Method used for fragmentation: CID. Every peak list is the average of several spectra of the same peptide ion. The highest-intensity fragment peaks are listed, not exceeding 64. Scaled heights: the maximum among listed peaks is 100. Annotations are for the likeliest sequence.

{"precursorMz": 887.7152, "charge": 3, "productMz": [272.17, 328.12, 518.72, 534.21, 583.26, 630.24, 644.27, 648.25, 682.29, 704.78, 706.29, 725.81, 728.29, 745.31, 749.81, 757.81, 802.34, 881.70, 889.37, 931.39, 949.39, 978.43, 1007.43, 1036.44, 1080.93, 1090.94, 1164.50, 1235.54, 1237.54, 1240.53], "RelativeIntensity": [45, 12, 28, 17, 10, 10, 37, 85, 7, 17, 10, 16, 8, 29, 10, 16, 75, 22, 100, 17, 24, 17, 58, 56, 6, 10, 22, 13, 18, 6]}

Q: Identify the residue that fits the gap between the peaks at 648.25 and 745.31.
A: Observed difference: 97.06. Matching residue: proline (P). Residue mass: 97.05.

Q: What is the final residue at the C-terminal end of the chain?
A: Arginine, symbol R.

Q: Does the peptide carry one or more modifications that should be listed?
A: Yes, the following: carbamidomethylation on C19.

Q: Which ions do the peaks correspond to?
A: y2 at 272.17 | y5 at 644.27 | y8 at 889.37 | y9 at 1036.44 | y9²⁺ at 518.72 | y10 at 1164.50 | y11 at 1235.54 | y12²⁺ at 682.29 | y13²⁺ at 725.81 | y18²⁺ at 1007.43 | b4 at 534.21 | b5 at 648.25 | b6 at 745.31 | b8 at 949.39 | b5-H2O at 630.24 | b8-H2O at 931.39 | prec-H2O³⁺ at 881.70

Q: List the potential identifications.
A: FQEENPGFDFSQAQFSGTC(cam)PDPR (99%)

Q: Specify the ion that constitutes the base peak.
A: That's y8 at m/z 889.37, in other words the last 8 residues (SGTCPDPR), charge 1+.

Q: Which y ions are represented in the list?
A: y2, y5, y8, y9, y10, y11, y12, y13 and y18.